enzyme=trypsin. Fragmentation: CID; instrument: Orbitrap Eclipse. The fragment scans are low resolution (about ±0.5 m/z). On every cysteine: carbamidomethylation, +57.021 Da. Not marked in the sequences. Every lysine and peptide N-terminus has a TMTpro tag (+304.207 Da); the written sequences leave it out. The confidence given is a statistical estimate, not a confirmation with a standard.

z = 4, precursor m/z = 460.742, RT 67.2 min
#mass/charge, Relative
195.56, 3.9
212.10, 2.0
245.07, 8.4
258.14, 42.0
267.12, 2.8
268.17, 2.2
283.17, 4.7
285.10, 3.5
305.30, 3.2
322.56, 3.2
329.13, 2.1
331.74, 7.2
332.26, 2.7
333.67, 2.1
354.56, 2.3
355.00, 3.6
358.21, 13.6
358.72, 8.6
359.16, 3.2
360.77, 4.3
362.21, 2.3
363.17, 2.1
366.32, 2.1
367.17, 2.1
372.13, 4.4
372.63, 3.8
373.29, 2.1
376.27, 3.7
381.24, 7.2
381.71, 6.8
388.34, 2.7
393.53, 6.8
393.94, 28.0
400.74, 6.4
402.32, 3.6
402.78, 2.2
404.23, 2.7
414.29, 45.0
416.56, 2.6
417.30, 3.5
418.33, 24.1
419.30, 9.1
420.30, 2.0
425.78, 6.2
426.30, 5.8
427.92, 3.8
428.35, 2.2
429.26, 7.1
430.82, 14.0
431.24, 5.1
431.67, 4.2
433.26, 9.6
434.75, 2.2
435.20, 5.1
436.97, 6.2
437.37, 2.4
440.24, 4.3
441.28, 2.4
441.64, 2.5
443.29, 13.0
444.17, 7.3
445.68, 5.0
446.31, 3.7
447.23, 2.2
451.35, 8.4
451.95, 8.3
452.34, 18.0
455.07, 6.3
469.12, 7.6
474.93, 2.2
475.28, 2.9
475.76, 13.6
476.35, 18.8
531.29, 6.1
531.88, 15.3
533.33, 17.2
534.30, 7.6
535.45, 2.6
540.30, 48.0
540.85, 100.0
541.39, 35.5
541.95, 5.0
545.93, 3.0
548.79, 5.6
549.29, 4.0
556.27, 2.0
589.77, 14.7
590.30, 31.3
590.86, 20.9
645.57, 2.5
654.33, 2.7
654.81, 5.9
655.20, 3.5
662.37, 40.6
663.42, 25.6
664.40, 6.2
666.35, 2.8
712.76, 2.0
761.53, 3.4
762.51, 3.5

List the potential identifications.
IDEVEFHPAWHR
Probability correct: 0.99
Close rivals: n/a

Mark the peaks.
b1 = 418.33, b1 M+1 = 419.30, y7²⁺ = 475.76, b2 = 533.33, b2 M+1 = 534.30, y8²⁺ = 540.30, y9²⁺ = 590.30, b3 = 662.37, y5 = 666.35, b4 = 761.53